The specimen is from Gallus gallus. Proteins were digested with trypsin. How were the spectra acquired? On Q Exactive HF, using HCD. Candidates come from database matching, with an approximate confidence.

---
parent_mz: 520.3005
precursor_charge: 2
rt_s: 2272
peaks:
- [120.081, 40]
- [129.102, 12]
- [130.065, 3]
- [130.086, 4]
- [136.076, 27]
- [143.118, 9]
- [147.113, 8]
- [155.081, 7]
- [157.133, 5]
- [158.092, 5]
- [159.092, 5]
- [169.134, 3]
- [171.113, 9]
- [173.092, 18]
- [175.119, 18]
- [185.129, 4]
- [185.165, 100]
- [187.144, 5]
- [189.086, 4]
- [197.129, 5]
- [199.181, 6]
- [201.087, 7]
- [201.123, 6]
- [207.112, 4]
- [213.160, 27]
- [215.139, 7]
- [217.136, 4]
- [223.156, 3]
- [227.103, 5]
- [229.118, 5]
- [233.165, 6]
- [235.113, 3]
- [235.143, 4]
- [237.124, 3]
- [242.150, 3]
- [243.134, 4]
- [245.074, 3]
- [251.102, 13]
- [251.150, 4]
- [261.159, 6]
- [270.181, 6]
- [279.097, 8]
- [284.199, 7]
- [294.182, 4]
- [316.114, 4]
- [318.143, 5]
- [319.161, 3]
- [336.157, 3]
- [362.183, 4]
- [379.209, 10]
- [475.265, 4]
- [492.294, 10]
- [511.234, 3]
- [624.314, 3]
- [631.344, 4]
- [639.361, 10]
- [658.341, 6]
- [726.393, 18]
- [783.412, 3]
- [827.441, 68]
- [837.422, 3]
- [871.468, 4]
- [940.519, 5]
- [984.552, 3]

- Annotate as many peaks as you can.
  120.081 is Imm-F, 143.118 is internal-LG-CO, 158.092 is y(1)-NH3, 171.113 is internal-LG, 175.119 is y(1), 185.165 is a(2), 187.144 is internal-IT-CO, 189.086 is internal-TS, 197.129 is internal-IT-H2O, 213.160 is b(2), 215.139 is internal-IT, 233.165 is internal-FL-CO, 261.159 is internal-FL, 318.143 is internal-TSF-H2O, 336.157 is internal-TSF, 362.183 is y(3)-NH3, 379.209 is y(3), 475.265 is y(4)-NH3, 492.294 is y(4), 639.361 is y(5), 726.393 is y(6), 827.441 is y(7), 940.519 is y(8)

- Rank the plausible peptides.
  VITSFLGFR
Confidence in the match: 0.99
Other contenders: none

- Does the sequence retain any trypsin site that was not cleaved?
  No missed sites.

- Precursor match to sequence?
  From the calculated m/z, 520.3004, an error of +0.2 ppm follows.